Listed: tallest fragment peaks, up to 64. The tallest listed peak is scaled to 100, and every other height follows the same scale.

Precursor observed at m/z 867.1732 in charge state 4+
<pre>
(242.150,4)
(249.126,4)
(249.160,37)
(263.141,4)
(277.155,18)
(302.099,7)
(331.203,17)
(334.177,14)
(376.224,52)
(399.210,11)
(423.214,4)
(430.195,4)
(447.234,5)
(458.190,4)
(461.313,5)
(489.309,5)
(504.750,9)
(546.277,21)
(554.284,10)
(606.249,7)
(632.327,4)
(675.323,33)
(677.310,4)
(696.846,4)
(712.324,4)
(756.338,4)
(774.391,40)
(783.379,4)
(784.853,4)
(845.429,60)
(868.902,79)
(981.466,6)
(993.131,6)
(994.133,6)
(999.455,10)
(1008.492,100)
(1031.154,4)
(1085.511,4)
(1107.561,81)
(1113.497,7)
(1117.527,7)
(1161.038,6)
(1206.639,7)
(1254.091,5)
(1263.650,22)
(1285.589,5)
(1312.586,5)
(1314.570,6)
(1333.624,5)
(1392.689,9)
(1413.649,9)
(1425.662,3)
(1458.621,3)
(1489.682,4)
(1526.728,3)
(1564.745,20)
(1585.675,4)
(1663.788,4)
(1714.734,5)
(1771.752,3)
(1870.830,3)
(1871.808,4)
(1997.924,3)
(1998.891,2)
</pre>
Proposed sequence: VLYLGAANGTSVSHVSDMVGDEGVVYAVEFSHR [90%]
Modifications: none
Chemical formula: C152H233N41O50S
Calculated monoisotopic mass: 3464.6671 Da
Precursor mass error: -1.0 ppm
Intensity explained: 69%
Bonds covered: 13 of 32
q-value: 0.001
From protein: rRNA 2'-O-methyltransferase fibrillarin (PF3D7_1407100, Q8IM23)
Residues: 167-199
Organism: Plasmodium falciparum
Precursor neutral mass: 3464.664 Da
Ion assignments: y3 399.21; y4 546.28; y5 675.32; y6 774.39; y7 845.43; y7++ 423.21; y8 1008.49; y8++ 504.75; y9 1107.56; y9++ 554.28; y10 1206.64; y11 1263.65; y11++ 632.33; y12 1392.69; y12++ 696.85; y14 1564.75; y29+++ 993.13; b3 376.22; b4 489.31; a4 461.31; int(LGA) 242.15; int(LY-CO) 249.16; int(VY) 263.14; int(LY) 277.16; int(GDE) 302.10; int(YLG) 334.18

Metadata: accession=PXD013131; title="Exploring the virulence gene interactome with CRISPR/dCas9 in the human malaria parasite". Sample organism: Plasmodium falciparum 3D7. The sample: strain: 3D7. Enzyme used for proteolysis: trypsin. Spectra from Q Exactive HF-X, fragmentation method HCD.